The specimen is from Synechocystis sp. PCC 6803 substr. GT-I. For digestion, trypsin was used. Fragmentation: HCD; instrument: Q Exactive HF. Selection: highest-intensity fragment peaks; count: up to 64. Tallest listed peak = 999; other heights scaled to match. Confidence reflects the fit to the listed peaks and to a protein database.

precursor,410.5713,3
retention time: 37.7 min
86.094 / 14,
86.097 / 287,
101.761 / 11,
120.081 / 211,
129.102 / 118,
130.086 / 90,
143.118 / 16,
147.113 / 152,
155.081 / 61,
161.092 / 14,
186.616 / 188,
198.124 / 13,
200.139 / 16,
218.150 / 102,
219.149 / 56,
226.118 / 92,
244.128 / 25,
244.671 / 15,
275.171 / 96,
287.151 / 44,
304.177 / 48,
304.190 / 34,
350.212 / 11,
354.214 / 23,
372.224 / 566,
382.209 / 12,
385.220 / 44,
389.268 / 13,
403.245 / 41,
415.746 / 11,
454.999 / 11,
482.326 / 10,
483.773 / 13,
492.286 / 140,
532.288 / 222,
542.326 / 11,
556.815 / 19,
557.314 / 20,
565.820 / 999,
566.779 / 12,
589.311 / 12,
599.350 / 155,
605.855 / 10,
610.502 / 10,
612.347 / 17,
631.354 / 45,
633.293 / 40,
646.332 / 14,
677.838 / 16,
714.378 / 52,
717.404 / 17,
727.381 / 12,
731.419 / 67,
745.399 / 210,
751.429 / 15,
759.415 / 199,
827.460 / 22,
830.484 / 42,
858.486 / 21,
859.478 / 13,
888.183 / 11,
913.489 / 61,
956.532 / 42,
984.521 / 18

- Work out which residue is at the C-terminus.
  It is lysine (K).

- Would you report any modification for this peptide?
  Yes, this peptide has deamidation on N5.

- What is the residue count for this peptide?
  Residues: 12.

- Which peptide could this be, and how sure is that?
  VFRLN(deam)GGLPGAK (99%)

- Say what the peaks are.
  y1	147.113
y2	218.150
y3	275.171
y4	372.224
y4 2+	186.616
y6	542.326
y7	599.350
y8	714.378
y9	827.460
y10 2+	492.286
y11 2+	565.820
b3	403.245
b5	631.354
b7	745.399
b8	858.486
y1-H2O	129.102
y1-NH3	130.086
y2-H2O	200.139
y4-H2O	354.214
y10-NH3 2+	483.773
b7-H2O	727.381
a2	219.149
a7	717.404
a8	830.484
int(PG)	155.081
int(PGA)	226.118
int(FR)	304.177
int(RLN(deam))	385.220
int(FRLN(deam))	532.288
imm. L/I	86.097
imm. F	120.081

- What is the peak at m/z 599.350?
  The ion at m/z 599.350 is y7, corresponding to the last 7 residues (GGLPGAK), charge 1+.

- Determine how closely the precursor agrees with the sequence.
  Calculated m/z 410.5715 implies an error of -0.6 ppm.